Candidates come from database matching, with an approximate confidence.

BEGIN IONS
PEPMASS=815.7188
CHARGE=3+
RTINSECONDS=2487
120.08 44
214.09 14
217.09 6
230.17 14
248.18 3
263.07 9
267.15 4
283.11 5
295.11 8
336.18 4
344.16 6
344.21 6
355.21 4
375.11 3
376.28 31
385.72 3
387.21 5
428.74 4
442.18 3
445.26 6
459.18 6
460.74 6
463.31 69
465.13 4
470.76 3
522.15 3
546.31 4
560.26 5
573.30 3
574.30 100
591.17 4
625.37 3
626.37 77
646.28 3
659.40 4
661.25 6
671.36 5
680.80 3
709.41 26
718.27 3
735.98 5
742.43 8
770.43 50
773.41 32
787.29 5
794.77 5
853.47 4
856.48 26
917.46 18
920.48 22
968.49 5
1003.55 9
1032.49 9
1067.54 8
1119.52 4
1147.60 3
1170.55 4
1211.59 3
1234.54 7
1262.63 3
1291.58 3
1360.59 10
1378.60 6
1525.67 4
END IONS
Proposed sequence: [+229.1629]-NTEPVM[+15.9949]DSDGSFFM[+15.9949]YSK[+229.1629] (high)
Modifications: a TMT 6/10/11-plex tag on the N-terminus, oxidation on M6, oxidation on M14 and a TMT 6/10/11-plex tag on K17 | Calculated monoisotopic mass: 2444.1282 Da | Explained intensity: 87% | Cleavages seen: 16 of 16
Labelled peaks: 376.28 [y1], 463.31 [y2], 626.37 [y3], 773.41 [y4], 387.21 [y4(2+)], 920.48 [y5], 460.74 [y5(2+)], 1067.54 [y6], 1211.59 [y8], 344.21 [b1], 445.26 [b2], 574.30 [b3], 671.36 [b4], 770.43 [b5], 917.46 [b6], 1032.49 [b7], 1119.52 [b8], 1234.54 [b9], 1291.58 [b10], 1378.60 [b11], 1525.67 [b12], 709.41 [y4-CH4SO], 355.21 [y4-CH4SO(2+)], 856.48 [y5-CH4SO], 428.74 [y5-CH4SO(2+)], 1003.55 [y6-CH4SO], 1147.60 [y8-CH4SO], 1262.63 [y9-CH4SO], 968.49 [b7-CH4SO], 1170.55 [b9-CH4SO], 1360.59 [b11-H2O], 546.31 [a3], 742.43 [a5], 263.07 [M[+15.9949]D internal], 295.11 [FM[+15.9949] internal], 344.16 [PVM[+15.9949] internal], 375.11 [DSDG internal], 442.18 [FFM[+15.9949] internal], 465.13 [M[+15.9949]DSD internal], 661.25 [PVM[+15.9949]DSD internal], 120.08 [imm F], 230.17 [intact tag]

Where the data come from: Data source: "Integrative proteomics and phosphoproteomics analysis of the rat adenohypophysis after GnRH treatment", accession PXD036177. The sample material stems from Rattus norvegicus. Conditions of this sample: material: adenohypophysis; multiplexed conditions: negative control and GnRH (gonadorelin) treated. Protein digestion was performed with trypsin. The instrument in this experiment was Q Exactive HF; ions were fragmented by HCD.